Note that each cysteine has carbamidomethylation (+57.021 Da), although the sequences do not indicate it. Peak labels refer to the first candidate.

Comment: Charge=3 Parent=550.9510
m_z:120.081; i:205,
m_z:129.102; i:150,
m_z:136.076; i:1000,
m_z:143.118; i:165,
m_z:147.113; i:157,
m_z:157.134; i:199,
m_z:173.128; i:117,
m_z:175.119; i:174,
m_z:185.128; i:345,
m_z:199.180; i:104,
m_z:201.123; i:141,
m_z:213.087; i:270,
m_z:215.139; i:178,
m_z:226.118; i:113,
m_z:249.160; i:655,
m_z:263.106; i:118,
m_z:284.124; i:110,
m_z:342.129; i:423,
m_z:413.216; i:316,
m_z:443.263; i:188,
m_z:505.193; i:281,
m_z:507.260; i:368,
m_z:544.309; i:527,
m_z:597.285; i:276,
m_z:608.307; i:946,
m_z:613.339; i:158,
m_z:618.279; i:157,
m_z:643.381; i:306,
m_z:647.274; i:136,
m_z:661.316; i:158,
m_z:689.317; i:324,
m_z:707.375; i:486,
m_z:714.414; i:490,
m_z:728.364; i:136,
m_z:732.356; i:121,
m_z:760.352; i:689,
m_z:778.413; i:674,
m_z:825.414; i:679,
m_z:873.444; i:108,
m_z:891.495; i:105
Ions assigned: 129.10 y(1)-18 | 136.08 Y immonium | 147.11 y(1) | 157.13 a(2) | 173.13 int. VT-28 | 185.13 b(2) | 201.12 int. VT | 213.09 int. PD | 284.12 int. APD | 342.13 int. PDE | 443.26 y(5)-64 | 505.19 int. PDEY | 507.26 y(5) | 544.31 y(6)-64 | 597.29 b(6) | 608.31 y(6) | 618.28 int. PDEYL | 643.38 y(7)-64 | 689.32 int. PDEYLA | 707.38 y(7) | 714.41 y(8)-64 | 732.36 a(7) | 760.35 b(7) | 778.41 y(8) | 891.50 y(9)
Candidates, best first:
#1 IAAPDEYLAVTGM(+15.99)GVK (secure, 99%)
Modified residues: oxidation on M13
Error: -1.4 ppm
Matched intensity: 72%
Bonds covered: 8 of 15
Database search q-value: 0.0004
From protein: Band 7 domain-containing protein (SMACR_07504, A0A8S8ZGI3)
Position in protein: 6-21
Precursor neutral mass: 1649.831 Da
Order not fixed by the main ion series: I1-A2, A3-E6, G12-V15

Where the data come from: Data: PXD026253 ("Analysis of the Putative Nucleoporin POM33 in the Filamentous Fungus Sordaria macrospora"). Sample organism: Sordaria macrospora. Protease: trypsin. MS used: Q Exactive HF. The peak lists were processed by MaxQuant, which moves fragments of known charge to their 1+ m/z.